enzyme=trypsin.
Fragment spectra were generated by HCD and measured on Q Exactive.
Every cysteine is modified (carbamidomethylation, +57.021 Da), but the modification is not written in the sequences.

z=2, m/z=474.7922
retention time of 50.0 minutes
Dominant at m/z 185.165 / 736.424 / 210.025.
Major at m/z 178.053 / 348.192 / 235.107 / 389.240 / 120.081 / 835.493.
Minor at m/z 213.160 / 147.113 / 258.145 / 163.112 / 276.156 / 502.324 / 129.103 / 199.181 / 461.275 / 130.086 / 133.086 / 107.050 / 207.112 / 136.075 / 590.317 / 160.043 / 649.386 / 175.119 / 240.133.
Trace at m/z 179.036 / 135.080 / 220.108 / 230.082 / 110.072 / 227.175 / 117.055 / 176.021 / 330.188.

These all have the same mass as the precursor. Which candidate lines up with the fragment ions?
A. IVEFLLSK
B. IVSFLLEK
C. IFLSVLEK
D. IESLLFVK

(B)

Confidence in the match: 99%
Explained peaks:
120.08 imm F
129.10 y_1-18
130.09 y_1-17
147.11 y_1
185.17 a_2
199.18 int LL-28
207.11 int SF-28
213.16 b_2
227.18 int LL
235.11 int SF
258.15 y_2-18
276.16 y_2
348.19 int SFL
389.24 y_3
461.28 int SFLL
502.32 y_4
649.39 y_5
736.42 y_6
835.49 y_7